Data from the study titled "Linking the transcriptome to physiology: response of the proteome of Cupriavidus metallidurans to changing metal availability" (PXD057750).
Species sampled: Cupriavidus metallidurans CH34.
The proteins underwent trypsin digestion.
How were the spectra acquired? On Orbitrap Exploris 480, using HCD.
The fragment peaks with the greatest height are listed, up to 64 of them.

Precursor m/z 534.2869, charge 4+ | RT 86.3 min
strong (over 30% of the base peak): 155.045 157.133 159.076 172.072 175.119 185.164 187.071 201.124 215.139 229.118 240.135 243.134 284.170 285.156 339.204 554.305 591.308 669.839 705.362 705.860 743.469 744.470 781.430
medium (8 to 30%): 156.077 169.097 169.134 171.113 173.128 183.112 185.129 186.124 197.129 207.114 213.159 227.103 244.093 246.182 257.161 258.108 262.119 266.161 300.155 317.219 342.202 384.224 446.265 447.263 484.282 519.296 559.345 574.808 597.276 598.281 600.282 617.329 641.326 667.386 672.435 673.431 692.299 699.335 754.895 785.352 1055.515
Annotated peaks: 284.170 (y(2)) | 554.305 (y(5)) | 667.386 (y(6)) | 781.430 (y(7)) | 519.296 (y(9)^2) | 641.326 (y(11)^2) | 669.839 (y(12)^2) | 705.362 (y(13)^2) | 754.895 (y(14)^2) | 617.329 (y(17)^3) | 172.072 (b(2)) | 285.156 (b(3)) | 384.224 (b(4)) | 266.161 (y(2)-18) | 574.808 (y(10)-18^2) | 155.045 (b(2)-17) | 257.161 (a(3)) | 244.093 (internal-AGD) | 342.202 (internal-LVE) | 705.860 (y(13)^2+i)
ID: GNLVELVAGDEAK[Carbamidomethyl]NIGNVHK (70%)